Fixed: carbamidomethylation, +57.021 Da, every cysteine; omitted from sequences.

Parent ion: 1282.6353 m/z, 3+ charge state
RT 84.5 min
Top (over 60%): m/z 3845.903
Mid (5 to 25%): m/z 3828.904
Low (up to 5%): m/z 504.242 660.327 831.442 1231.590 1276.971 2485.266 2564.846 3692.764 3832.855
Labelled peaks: {"y4": 504.242, "y6 +GV": 660.327, "precursor-NH3+++": 1276.971, "precursor": 3845.903}
Possible sequences:
  QISPVDFSHSNIISVFNEAGELVFQQEGLGVNNEK 60%

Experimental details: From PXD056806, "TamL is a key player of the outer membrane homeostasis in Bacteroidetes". Sample from Flavobacterium johnsoniae. The sample: medium: CYE medium. Cleavage enzyme: trypsin. The data come from timsTOF Pro.